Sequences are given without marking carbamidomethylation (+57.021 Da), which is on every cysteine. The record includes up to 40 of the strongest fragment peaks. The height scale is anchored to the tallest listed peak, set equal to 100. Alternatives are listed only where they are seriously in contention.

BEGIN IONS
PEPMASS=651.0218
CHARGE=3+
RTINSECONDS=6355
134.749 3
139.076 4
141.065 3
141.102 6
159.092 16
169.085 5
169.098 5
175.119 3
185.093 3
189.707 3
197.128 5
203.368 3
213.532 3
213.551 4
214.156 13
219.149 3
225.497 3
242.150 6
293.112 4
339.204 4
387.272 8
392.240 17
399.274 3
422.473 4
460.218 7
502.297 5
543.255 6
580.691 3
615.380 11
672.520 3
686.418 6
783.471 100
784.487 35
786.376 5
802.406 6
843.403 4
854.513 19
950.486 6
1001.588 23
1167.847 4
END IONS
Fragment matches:
m/z 783.471: y7
m/z 1001.588: y9
m/z 854.513: y8
m/z 392.240: y7²⁺
m/z 214.156: a2
m/z 615.380: y5
m/z 387.272: y3
m/z 460.218: int. PSFQ
m/z 686.418: y6
m/z 242.150: b2
m/z 802.406: b7
m/z 141.102: int. AP-CO
m/z 502.297: y4
m/z 169.098: int. AP
m/z 339.204: b3
m/z 175.119: y1
m/z 185.093: int. PS
Candidates:
1. QLPSFQTFFAPALDVIR as its M+1 isotope: 90%
PTMs: none | Molecular formula: C93H140N22O24 | Calculated mass: 1949.0411 Da | Matched intensity: 65% | From protein: Endothelial cell-selective adhesion molecule (ESAM, Q96AP7) | Protein positions: 190-206 | Taxon: Homo sapiens | Residues the ladder does not order: Q1-L2, S4-T7, V15-I16

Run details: Biological source: Homo sapiens. Recorded for this sample: material: lung tissue; clinical group: adjacent non-malignant lung tissue; method: nanoLC-MS/MS, Q Exactive Plus, data-dependent, label-free. Digest: trypsin. Method used for fragmentation: HCD.